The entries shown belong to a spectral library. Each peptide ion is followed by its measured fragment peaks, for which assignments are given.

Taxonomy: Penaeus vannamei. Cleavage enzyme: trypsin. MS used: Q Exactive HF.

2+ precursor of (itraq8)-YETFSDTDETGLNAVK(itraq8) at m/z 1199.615
136.076 69 = Imm-Y; 139.087 111; 141.093 357; 143.101 158; 143.111 70
145.099 290; 145.110 89; 147.110 328; 149.117 114; 156.077 57
159.104 147; 163.111 107; 201.182 414; 202.182 56; 203.184 512
205.191 167; 219.192 305; 221.194 288; 223.201 94; 253.080 57
301.418 65; 304.225 73; 305.208 293 = intact tag; 419.253 162; 440.215 57
440.277 289 = a1; 451.314 999 = y1; 468.273 650 = b1; 506.287 124; 550.381 232 = y2
569.322 95 = a2; 592.375 64; 597.315 480 = b2; 620.382 77; 621.425 173 = y3
641.231 55; 654.339 105; 680.353 91 = b3-H2O; 698.362 228 = b3; 735.463 160 = y4
748.409 94; 749.414 144; 766.829 66; 806.432 71; 817.439 65 = a4
845.432 171 = b4; 905.558 105 = y6; 932.458 131 = b5; 933.492 129; 934.496 250
1006.618 67 = y7; 1033.574 151; 1034.563 57; 1047.489 330 = b6; 1135.652 73 = y8
1148.532 60 = b7; 1182.612 68; 1263.567 233 = b8; 1351.734 68 = y10; 1392.601 93 = b9
1493.648 68 = b10; 1550.698 59; 2094.009 61; 2094.995 89
Reliability: almost certain

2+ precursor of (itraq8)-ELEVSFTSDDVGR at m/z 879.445
110.072 99; 112.087 61 = Imm-R-NH3; 141.093 81; 143.101 146; 143.110 57
145.098 201; 145.109 76; 147.110 90; 149.116 46; 158.092 92 = y1-NH3
163.110 89; 175.119 335 = y1; 201.182 490; 203.183 124; 205.190 62
215.115 72 = y2-NH3; 219.192 280; 221.193 89; 232.139 92 = y2; 253.079 63
305.208 132; 323.217 92; 331.208 989 = y3; 376.242 44; 406.255 99 = a1
429.208 44 = y4-NH3; 433.252 55; 434.252 999 = b1; 446.235 445 = y4; 451.314 130
504.250 49; 519.341 72 = a2; 533.320 61; 547.337 228 = b2; 561.261 52 = y5
604.355 88; 632.381 47; 648.274 59; 648.396 79; 676.380 426 = b3
713.352 49; 749.344 87 = y7; 775.448 179 = b4; 844.475 59 = b5-H2O; 862.490 80
870.437 88 = precursor-H2O++; 896.409 88 = y8; 983.442 229 = y9; 1082.511 213 = y10; 1124.653 46
1193.540 45 = y11-H2O; 1211.545 196 = y11; 1324.635 265 = y12; 1326.661 76; 1427.669 88 = b10
1428.690 82; 1435.669 85; 1453.677 350; 1539.706 109; 1597.797 62
1598.760 46; 1613.786 45; 1614.784 60; 1615.778 127
Reliability: almost certain